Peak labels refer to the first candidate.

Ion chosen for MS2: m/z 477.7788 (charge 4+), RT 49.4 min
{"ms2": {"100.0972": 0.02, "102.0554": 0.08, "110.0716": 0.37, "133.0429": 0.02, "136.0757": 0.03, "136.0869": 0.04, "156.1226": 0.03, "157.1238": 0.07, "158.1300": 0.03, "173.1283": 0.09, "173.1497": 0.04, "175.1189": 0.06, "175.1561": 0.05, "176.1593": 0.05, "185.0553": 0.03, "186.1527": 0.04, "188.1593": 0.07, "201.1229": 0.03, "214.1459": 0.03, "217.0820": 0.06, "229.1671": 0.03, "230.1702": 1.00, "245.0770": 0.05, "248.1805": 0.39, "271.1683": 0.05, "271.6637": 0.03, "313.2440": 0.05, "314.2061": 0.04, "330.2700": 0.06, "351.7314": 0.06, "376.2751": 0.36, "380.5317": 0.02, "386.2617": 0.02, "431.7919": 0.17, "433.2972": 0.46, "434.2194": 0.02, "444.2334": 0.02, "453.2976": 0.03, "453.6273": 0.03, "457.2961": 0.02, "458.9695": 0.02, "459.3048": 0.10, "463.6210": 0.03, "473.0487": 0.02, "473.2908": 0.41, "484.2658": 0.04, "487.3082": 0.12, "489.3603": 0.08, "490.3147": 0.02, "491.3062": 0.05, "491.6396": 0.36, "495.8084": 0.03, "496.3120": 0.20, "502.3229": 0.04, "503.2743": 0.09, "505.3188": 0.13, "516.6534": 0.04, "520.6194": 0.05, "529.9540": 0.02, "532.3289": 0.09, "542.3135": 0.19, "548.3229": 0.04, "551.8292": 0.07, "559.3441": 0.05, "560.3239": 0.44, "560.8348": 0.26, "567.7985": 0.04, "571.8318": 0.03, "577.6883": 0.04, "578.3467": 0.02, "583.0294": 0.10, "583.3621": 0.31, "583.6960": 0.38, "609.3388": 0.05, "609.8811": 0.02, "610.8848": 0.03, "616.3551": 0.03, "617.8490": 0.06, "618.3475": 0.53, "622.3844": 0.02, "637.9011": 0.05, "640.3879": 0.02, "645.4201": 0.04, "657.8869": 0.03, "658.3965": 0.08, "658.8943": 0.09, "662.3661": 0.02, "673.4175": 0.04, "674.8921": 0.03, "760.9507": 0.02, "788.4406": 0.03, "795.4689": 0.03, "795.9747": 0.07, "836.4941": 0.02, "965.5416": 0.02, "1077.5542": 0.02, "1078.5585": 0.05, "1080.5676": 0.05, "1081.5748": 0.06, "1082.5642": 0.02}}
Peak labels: 230.17 [intact tag] | 618.35 [y6++] | 560.32 [b3] | 473.29 [b2] | 376.28 [y1] | 560.83 [y5++] | 496.31 [y4++] | 542.31 [b3-H2O] | 431.79 [y3++] | 505.32 [y2] | 487.31 [y2-H2O] | 532.33 [a3] | 102.06 [immonium E] | 551.83 [y5-H2O++] | 330.27 [a1] | 609.34 [y6-H2O++] | 673.42 [b4] | 674.89 [y7++] | 788.44 [b5] | 271.66 [b3-H2O++] | 616.36 [int EEK(+229.16)]
Best match: K(+229.16)DSLDEEK(+229.16)EK(+229.16)
Conf.: 0.99
Runners-up: n/a
PTMs: a TMT 6/10/11-plex tag on K1, a TMT 6/10/11-plex tag on K8 and a TMT 6/10/11-plex tag on K10
Elemental formula: C74[13C]12H145N16[15N]3O28
Precursor mass error: +2.1 ppm
Share of listed intensity explained: 45%
Bond coverage: 8 of 9
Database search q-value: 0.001
Organism: Bos taurus
Measured neutral mass: 1907.086 Da

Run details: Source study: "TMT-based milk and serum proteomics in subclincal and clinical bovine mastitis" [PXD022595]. Derived from Bos taurus. Experimental condition: material: serum. Protein digestion was performed with trypsin. Mass spectrometer: Q Exactive.